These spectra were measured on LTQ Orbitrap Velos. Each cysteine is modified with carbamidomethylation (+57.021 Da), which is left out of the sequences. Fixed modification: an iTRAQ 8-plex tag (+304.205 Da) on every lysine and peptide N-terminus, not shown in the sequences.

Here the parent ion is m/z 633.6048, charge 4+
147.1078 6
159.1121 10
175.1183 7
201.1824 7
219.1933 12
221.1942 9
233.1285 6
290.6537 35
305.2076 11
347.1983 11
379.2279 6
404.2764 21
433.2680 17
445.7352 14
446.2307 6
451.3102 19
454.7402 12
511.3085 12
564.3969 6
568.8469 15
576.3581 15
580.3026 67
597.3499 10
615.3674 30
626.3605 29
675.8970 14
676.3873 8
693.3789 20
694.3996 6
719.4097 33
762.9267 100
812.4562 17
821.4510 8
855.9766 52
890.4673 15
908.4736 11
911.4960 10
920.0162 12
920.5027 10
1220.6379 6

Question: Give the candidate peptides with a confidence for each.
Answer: GAM[+15.9949]IQSVSSVDTSRVELK
Match confidence: firm
Not ruled out: nothing close

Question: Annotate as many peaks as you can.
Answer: 762.9267 [y11(2+)]; 580.3026 [b3]; 855.9766 [y13(2+)]; 719.4097 [y10(2+)]; 626.3605 [y8(2+)]; 693.3789 [b4]; 451.3102 [y1]; 433.2680 [b2]; 812.4562 [y12(2+)]; 890.4673 [b6-H2O]; 568.8469 [y7(2+)]; 675.8970 [y9(2+)]; 305.2076 [intact tag]; 908.4736 [b6]; 821.4510 [b5]; 676.3873 [y9(2+) iso1]; 564.3969 [y2]